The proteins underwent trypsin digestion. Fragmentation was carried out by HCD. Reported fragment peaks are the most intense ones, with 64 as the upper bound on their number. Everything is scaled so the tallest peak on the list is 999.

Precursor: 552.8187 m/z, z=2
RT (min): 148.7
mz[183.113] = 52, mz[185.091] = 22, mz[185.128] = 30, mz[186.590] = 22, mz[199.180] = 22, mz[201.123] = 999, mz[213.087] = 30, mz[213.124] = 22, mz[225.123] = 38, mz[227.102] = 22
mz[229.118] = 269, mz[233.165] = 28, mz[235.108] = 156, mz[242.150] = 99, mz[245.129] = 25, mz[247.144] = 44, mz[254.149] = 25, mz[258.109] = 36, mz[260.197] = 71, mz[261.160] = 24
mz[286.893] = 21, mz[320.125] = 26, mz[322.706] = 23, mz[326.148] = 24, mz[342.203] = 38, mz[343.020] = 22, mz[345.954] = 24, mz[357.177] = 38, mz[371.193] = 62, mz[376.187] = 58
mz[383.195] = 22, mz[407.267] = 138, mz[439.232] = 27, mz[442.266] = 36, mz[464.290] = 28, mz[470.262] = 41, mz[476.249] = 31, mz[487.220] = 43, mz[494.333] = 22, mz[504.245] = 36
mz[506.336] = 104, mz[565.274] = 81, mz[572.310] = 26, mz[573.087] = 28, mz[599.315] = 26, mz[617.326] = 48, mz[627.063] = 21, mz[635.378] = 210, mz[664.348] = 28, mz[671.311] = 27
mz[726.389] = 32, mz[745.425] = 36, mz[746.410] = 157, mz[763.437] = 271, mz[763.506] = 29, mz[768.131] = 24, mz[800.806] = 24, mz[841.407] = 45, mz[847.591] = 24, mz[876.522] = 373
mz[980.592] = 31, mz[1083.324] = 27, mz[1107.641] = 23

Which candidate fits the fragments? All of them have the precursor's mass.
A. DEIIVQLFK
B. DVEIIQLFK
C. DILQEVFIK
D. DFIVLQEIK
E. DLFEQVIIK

Answer: C (DILQEVFIK).

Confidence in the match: 99%
Ions assigned: a2 201.12, b2 229.12, internal FI-CO 233.17, internal LQ 242.15, internal VF 247.14, internal QE 258.11, y2 260.20, internal FI 261.16, b3 342.20, internal QEV 357.18, internal LQE 371.19, internal EVF 376.19, y3 407.27, a4 442.27, b4 470.26, internal QEVF 504.25, y4 506.34, y5 635.38, y6-H2O 745.43, y6-NH3 746.41, y6 763.44, y7 876.52